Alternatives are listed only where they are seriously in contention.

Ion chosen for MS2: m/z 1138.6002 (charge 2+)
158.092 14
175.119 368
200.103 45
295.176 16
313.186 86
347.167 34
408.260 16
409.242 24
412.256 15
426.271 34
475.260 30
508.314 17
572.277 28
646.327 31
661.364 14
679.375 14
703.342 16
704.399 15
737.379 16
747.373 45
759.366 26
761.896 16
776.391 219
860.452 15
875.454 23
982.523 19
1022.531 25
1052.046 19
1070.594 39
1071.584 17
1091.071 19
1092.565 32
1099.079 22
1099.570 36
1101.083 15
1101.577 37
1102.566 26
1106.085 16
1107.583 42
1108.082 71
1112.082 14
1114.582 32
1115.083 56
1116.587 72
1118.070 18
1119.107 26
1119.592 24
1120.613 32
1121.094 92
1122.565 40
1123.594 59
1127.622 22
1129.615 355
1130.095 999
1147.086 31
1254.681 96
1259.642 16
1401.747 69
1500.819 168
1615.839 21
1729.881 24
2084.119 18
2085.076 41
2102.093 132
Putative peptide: none found

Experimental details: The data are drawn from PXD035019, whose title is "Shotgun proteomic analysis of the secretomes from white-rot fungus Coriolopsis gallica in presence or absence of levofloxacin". Sample: Coriolopsis gallica. Conditions of this sample: strain: CLBE55 (BRFM 3473); material: culture supernatant (secretome); medium: M7 medium with 300 µM CuSO4. The digest was prepared with trypsin. The instrument in this experiment was Q Exactive HF.